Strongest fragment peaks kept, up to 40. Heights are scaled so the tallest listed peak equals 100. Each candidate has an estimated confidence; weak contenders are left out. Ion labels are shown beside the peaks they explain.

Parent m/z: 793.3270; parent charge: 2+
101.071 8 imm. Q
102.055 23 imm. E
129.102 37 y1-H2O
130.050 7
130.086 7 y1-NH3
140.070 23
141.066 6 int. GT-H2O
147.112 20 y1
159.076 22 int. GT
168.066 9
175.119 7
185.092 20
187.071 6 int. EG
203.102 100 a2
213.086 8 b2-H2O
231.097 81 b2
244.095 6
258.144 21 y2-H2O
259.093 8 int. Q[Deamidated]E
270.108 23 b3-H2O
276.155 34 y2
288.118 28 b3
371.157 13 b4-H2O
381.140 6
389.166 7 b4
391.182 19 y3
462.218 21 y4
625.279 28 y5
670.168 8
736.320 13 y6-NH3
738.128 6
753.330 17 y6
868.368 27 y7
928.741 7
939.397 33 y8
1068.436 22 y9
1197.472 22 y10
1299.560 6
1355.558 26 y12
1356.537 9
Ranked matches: {"TEGTQ[Deamidated]EADQYADEK": 0.99}
Modifications: deamidation on Q5 | Elemental formula: C64H96N16O31 | Theoretical neutral mass: 1584.6427 Da | Precursor mass error: -2.1 ppm | Bonds covered: 12 of 13 | Source protein: A-kinase anchor protein 12 (AKAP12, Q02952) | Measured neutral mass: 1584.639 Da | Order taken from the database: T1-E2

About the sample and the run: Species sampled: Homo sapiens. Sample details: run type: fraction series; material: post-mortem brain tissue; clinical group: dementia; fraction: ERLIC fraction 18. The enzyme used for digestion was trypsin. Fragmentation technique: HCD.